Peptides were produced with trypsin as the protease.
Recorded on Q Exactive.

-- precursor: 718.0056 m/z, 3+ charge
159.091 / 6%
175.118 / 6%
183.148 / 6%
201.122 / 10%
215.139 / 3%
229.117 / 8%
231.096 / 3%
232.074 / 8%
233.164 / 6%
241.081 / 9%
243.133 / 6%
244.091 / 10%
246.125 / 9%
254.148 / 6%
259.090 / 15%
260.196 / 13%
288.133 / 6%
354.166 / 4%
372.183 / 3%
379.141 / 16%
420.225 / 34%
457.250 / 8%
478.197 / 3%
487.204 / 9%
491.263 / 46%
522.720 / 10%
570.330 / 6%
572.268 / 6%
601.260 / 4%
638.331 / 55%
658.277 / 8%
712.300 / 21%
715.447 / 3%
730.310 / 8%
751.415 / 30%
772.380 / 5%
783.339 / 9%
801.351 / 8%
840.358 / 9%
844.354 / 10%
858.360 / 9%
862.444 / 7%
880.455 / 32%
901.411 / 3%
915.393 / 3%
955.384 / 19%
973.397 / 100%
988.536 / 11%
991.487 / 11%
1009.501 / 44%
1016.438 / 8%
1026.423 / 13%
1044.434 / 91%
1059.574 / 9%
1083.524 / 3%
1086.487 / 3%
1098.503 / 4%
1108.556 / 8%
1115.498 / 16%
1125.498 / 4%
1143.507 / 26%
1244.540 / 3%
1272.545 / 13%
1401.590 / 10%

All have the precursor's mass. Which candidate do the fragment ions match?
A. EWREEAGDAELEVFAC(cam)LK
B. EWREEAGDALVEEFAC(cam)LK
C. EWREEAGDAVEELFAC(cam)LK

Answer: C
b and y ions matched: 12 for A, 12 for B and 17 for C.

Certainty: 99%
Fragment matches:
m/z 159.091: imm(W)
m/z 201.122: int. VE-CO
m/z 215.139: int. EL-CO
m/z 229.117: int. VE
m/z 231.096: int. EE-CO
m/z 232.074: int. AC(cam)
m/z 241.081: int. EE-H2O
m/z 243.133: int. EL
m/z 244.091: int. AGD
m/z 259.090: int. EE
m/z 260.196: y2+
m/z 288.133: a2+
m/z 379.141: int. FAC(cam)
m/z 420.225: y3+
m/z 478.197: b8-H2O++
m/z 487.204: b8++
m/z 491.263: y4+
m/z 522.720: b9++
m/z 638.331: y5+
m/z 712.300: b5-H2O+
m/z 730.310: b5+
m/z 751.415: y6+
m/z 783.339: b6-H2O+
m/z 801.351: b6+
m/z 840.358: b7-H2O+
m/z 862.444: y7-H2O+
m/z 880.455: y7+
m/z 955.384: b8-H2O+
m/z 973.397: b8+
m/z 991.487: y8-H2O+
m/z 1009.501: y8+
m/z 1016.438: a9+
m/z 1026.423: b9-H2O+
m/z 1044.434: b9+
m/z 1108.556: y9+
m/z 1125.498: b10-H2O+
m/z 1143.507: b10+
m/z 1272.545: b11+
m/z 1401.590: b12+